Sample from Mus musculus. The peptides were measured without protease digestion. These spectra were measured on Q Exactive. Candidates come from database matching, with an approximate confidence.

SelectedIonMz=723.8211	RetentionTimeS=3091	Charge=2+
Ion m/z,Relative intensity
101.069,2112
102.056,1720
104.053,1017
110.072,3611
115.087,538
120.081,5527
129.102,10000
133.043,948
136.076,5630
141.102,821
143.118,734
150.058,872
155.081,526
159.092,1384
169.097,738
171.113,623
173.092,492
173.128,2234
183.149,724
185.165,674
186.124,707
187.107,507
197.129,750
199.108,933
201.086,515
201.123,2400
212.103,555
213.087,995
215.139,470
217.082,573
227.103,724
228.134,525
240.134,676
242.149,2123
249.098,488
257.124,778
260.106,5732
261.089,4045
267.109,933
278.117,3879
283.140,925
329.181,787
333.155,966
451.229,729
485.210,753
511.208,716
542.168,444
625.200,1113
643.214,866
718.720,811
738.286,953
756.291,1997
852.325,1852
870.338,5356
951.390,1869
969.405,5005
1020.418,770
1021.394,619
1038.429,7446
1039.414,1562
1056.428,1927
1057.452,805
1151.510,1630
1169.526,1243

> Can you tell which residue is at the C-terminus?
Methionine, M.

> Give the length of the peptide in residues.
The peptide has 12 residues.

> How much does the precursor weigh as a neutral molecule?
First m/z − 1.00728, then × 2: 1445.628 Da.

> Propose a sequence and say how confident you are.
EHC(cam)DTLNVSLQM (prob. 99%)

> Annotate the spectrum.
102.056 a1, 104.053 imm(M), 110.072 imm(H), 133.043 imm(C(cam)), 150.058 y1, 169.097 int. VS-H2O, 173.128 int. SL-CO, 187.107 int. VS, 197.129 int. TL-H2O, 201.123 int. SL, 215.139 int. TL, 217.082 int. DT, 228.134 int. LN, 242.149 int. LQ, 249.098 b2-H2O, 260.106 y2-H2O, 261.089 y2-NH3, 267.109 b2, 278.117 y2, 329.181 int. TLN, 485.210 b8 2+, 542.168 b4, 625.200 b5-H2O, 643.214 b5, 738.286 b6-H2O, 756.291 b6, 852.325 b7-H2O, 870.338 b7, 951.390 b8-H2O, 969.405 b8, 1038.429 b9-H2O, 1039.414 b9-NH3, 1056.428 b9, 1151.510 b10-H2O, 1169.526 b10

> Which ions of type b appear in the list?
b2, b4, b5, b6, b7, b8, b9 and b10.

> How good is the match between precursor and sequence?
Referenced to the computed m/z of 723.8212, the error is -0.2 ppm.

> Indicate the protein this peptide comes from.
Calponin-1 (Cnn1, Q08091), residues 236 to 247.